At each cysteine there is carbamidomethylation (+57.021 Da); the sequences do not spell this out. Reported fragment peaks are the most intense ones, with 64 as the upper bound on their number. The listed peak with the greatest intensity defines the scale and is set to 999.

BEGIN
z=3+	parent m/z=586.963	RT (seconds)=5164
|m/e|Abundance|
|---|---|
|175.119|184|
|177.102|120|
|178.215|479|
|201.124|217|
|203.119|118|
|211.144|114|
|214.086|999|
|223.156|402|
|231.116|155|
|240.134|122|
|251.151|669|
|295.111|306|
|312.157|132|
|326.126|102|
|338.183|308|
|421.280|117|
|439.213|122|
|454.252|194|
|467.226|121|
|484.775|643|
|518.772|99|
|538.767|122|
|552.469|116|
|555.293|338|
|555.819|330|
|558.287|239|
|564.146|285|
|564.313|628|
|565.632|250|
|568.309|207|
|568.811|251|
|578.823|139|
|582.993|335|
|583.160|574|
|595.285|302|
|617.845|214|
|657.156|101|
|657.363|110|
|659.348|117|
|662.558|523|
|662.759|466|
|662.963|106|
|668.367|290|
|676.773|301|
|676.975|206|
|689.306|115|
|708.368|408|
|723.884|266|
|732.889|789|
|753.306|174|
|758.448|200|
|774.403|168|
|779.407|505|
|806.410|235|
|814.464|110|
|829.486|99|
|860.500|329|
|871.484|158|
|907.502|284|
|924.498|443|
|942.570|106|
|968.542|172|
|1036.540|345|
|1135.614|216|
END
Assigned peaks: 175.119 y1 +R | 338.183 y2 +Y | 467.226 y3 +E | 595.285 y4 +Q | 708.368 y5 +L | 779.407 y6 +A | 907.502 y7 +K | 454.252 y7++ | 1036.540 y8 +E | 518.772 y8++ | 1135.614 y9 +V | 568.309 y9++ | 617.845 y10++ +V | 668.367 y11++ +T | 732.889 y12++ +E | 806.410 y13++ +M[+15.9949] | 295.111 b2 +FM[+15.9949] | 723.884 y12-H2O++ | 774.403 y13-CH4SO++ | 565.632 precursor-CH4SO+++ | 568.811 y9++ isotope
Peptide call: FM[+15.9949]ETVVEKALQEYR
Confidence: confident, 99%
Formula: C78H123N19O25S; Share of listed intensity explained: 34%; Bonds covered: 13 of 13; Observed mass: 1757.867 Da; Stretches of unproven order: none

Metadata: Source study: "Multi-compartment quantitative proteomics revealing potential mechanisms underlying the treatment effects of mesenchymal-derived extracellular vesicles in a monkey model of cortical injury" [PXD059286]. Sample from Macaca mulatta. Sample conditions: material: depleted plasma; health: cortical injury of primary motor cortex; time: 14 days after injury (before second infusion). Protein cleavage by trypsin. The spectra come from Orbitrap Fusion Lumos, and fragmentation was by HCD.